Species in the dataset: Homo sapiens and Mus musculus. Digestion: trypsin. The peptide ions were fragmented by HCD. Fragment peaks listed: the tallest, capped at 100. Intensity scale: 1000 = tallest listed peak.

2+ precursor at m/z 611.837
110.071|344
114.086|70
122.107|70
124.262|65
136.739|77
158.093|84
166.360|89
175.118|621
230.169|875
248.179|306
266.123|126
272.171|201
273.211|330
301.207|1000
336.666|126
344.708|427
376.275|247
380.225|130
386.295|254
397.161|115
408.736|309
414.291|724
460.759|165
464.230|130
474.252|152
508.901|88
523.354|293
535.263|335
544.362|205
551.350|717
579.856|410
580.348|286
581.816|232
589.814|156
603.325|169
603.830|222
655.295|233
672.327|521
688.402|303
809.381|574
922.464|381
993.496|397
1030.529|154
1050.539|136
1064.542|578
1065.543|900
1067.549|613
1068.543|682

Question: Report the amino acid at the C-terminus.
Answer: Arginine, R.

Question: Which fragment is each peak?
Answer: 175.118 = y1 +R, 464.230 = y4 +GMT, 535.263 = y5 +A, 672.327 = y6 +H, 336.666 = y6^2, 809.381 = y7 +H, 922.464 = y8 +I, 301.207 = b1 +(+229.16)-A, 414.291 = b2 +I, 551.350 = b3 +H, 688.402 = b4 +H, 344.708 = b4^2, 380.225 = b5^2 +A, 408.736 = b6^2 +G, 474.252 = b7^2 +M, 158.093 = y1-17, 655.295 = y6-17, 273.211 = a1, 386.295 = a2, 523.354 = a3, 603.325 = precursor-17^2, 266.123 = int. HAG, 397.161 = int. HAGM, 110.071 = imm H, 230.169 = cleaved tag, 603.830 = precursor-17^2 13C

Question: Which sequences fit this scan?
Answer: (+229.16)-AIHHAGMTR, probability 99%

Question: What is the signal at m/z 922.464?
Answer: m/z 922.464 is assigned as y8, that is, the last 8 residues (IHHAGMTR), charge 1+.

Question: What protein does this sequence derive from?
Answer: U5 small nuclear ribonucleoprotein 200 kDa helicase (SNRNP200, O75643, Homo sapiens), residues 783 to 791 (not unique: other genes encoding it, 1).